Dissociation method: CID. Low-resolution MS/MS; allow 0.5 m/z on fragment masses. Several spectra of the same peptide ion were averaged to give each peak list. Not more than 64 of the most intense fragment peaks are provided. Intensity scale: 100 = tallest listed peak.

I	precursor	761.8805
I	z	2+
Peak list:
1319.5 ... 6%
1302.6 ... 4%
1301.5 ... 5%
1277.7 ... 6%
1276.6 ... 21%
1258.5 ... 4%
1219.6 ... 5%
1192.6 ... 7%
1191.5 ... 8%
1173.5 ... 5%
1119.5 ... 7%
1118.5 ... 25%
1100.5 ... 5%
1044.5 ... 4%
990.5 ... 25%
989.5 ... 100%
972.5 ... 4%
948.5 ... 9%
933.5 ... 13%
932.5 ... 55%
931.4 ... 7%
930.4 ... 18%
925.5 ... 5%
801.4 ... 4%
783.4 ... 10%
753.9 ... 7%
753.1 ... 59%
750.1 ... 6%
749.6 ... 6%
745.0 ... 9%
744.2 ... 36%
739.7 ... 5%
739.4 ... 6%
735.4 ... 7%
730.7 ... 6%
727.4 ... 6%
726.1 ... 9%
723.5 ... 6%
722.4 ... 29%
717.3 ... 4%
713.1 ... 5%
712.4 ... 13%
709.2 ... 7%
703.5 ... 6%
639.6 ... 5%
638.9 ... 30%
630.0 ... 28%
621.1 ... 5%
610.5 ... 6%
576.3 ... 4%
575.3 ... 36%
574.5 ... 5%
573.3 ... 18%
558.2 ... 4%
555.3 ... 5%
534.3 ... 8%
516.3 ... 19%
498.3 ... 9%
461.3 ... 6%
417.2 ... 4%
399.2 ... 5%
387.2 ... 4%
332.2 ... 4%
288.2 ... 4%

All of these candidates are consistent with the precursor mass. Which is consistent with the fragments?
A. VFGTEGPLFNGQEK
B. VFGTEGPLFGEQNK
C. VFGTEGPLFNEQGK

C, namely VFGTEGPLFNEQGK. Ion matches (b and y): 15 for A, 13 for B and 17 for C.

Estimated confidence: 99%
Fragment annotation: 332.2 = y(3) | 461.3 = y(4) | 575.3 = y(5) | 722.4 = y(6) | 932.5 = y(8) | 989.5 = y(9) | 1118.5 = y(10) | 1219.6 = y(11) | 610.5 = y(11)^2 | 1276.6 = y(12) | 638.9 = y(12)^2 | 712.4 = y(13)^2 | 534.3 = b(5) | 801.4 = b(8) | 948.5 = b(9) | 1191.5 = b(11) | 1319.5 = b(12) | 558.2 = y(5)-NH3 | 972.5 = y(9)-NH3 | 1100.5 = y(10)-H2O | 630.0 = y(12)-H2O^2 | 387.2 = b(4)-H2O | 516.3 = b(5)-H2O | 573.3 = b(6)-H2O | 783.4 = b(8)-H2O | 930.4 = b(9)-H2O | 1044.5 = b(10)-H2O | 1173.5 = b(11)-H2O | 753.1 = precursor-H2O^2 | 576.3 = y(5) 13C | 723.5 = y(6) 13C | 931.4 = b(9)-H2O 13C | 933.5 = y(8) 13C | 990.5 = y(9) 13C | 1119.5 = y(10) 13C | 1192.6 = b(11) 13C | 1277.7 = y(12) 13C